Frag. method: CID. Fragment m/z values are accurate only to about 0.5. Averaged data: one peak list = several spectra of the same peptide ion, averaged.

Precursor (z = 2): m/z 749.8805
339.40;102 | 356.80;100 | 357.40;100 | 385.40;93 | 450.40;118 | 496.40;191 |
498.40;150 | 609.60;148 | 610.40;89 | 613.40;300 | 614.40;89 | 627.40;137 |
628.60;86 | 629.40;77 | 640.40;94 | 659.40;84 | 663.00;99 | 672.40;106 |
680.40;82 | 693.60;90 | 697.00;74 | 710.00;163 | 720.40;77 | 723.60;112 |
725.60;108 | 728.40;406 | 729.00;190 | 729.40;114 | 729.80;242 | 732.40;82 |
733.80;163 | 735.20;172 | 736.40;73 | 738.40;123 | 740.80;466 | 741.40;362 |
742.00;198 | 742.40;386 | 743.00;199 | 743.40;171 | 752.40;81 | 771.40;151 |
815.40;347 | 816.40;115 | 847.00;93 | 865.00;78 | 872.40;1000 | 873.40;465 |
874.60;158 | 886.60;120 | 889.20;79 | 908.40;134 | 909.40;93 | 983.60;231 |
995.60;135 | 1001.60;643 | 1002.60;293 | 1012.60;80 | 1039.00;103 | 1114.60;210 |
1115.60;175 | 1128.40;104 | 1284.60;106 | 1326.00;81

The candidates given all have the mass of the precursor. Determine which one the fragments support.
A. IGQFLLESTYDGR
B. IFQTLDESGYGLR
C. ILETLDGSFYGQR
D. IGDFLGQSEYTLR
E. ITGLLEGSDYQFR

E
Series b and y, matched ions: 2 for A, 2 for B, 2 for C, 1 for D and 14 for E.

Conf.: almost certain
Peak identities: 357.40 = a(4); 385.40 = b(4); 450.40 = y(3); 498.40 = b(5); 613.40 = y(4); 627.40 = b(6); 693.60 = y(12) 2+; 728.40 = y(5); 740.80 = p-H2O 2+; 771.40 = b(8); 815.40 = y(6); 816.40 = y(6) 13C; 872.40 = y(7); 873.40 = y(7) 13C; 886.60 = b(9); 1001.60 = y(8); 1002.60 = y(8) 13C; 1114.60 = y(9); 1115.60 = y(9) 13C; 1284.60 = y(11)